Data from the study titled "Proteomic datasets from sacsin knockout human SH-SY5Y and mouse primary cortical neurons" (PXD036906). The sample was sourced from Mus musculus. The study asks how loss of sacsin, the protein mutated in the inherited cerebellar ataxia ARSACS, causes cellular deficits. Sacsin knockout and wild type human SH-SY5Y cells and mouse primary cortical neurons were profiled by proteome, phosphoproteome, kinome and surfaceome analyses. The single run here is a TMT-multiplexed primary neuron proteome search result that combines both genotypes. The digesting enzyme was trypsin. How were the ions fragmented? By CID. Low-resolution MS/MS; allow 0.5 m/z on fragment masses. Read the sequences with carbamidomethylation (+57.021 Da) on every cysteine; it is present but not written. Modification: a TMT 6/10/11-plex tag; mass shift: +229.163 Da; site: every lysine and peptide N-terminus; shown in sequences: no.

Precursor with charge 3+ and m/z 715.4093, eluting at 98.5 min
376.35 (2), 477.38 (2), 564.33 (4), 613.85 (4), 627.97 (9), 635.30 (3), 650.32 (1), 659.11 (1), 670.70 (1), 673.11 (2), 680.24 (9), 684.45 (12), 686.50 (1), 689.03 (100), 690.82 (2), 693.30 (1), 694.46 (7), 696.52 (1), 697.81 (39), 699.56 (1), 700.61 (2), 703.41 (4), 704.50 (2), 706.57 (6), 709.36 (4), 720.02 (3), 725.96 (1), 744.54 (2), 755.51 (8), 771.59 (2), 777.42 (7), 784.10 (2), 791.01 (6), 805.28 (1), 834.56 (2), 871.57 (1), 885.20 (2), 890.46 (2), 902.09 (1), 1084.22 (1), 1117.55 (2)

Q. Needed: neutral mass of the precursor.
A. 2143.206 Da, from (m/z − 1.00728) × 3.

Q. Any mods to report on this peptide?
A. No, nothing to report.

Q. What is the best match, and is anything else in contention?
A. QEILAFEGHLAAASTK
Confidence: confident
Next best: n/a

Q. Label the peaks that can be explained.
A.
  564.33 y3
  635.30 y4
  706.57 y5
  777.42 y6
  1117.55 b8
  627.97 b9++
  684.45 b10++
  720.02 b11++
  755.51 b12++
  791.01 b13++
  834.56 b14++
  709.36 parent-H2O+++

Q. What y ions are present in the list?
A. y3, y4, y5 and y6.

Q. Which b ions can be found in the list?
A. b8, b9, b10, b11, b12, b13 and b14.